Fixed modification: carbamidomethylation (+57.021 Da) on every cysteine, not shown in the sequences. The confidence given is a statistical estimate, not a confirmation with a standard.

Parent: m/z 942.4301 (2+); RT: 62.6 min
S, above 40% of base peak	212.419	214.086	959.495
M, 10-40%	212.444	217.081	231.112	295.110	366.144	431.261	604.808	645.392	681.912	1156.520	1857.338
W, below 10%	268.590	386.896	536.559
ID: FM[Oxidation]ADTDLDPGCTLNK[Acetyl]K
Confidence: very likely
Modifications: oxidation on M2 and acetylation on K15 | Molecular formula: C79H126N20O29S2 | Theoretical neutral mass: 1882.8441 Da | Mass error: +0.8 ppm | Cleavages seen: 5 of 15 | Neutral mass: 1882.846 Da | Residues whose order the peaks leave open: F1-M2, D4-D8, P9-C11, T12-L13, N14-K16
Matched peaks: {"231.112": "b2-CH4SO", "295.110": "b2", "366.144": "b3", "431.261": "y3", "645.392": "y5", "959.495": "y8"}

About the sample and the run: Origin (species): Mus musculus. Sample details: strain: 3T3-L1; material: differentiating adipocyte cells; extract: acetyl-lysine peptide immunoaffinity enrichment. Proteins were proteolysed with trypsin. Instrument = Q Exactive HF.